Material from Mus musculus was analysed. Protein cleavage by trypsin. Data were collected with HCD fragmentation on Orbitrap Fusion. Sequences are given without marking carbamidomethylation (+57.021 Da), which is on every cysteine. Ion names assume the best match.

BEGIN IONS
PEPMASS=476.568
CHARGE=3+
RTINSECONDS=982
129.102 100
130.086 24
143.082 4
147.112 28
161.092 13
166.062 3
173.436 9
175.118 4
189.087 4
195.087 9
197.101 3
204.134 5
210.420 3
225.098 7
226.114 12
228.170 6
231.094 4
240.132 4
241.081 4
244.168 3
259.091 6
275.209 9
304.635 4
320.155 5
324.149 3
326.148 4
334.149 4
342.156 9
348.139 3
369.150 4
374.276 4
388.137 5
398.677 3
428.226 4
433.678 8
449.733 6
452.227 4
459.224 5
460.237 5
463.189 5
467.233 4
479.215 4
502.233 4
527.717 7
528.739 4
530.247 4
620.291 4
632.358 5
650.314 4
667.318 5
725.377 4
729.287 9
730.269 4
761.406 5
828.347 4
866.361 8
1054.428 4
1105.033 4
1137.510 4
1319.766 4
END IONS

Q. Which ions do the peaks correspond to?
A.
y1-H2O	129.10
y1-NH3	130.09
y1	147.11
a2	161.09
b2	189.09
y2	275.21
b3	326.15
b6²⁺	334.15
internal HGF	342.16
y3	374.28
internal EEE	388.14
b7²⁺	398.68
y7²⁺	449.73
b8²⁺	463.19
internal HGFH	479.22
b9²⁺	527.72
y5	632.36
y6	761.41
b9	1054.43

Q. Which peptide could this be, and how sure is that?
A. TSHGFHEEEVKK
Confidence: 0.99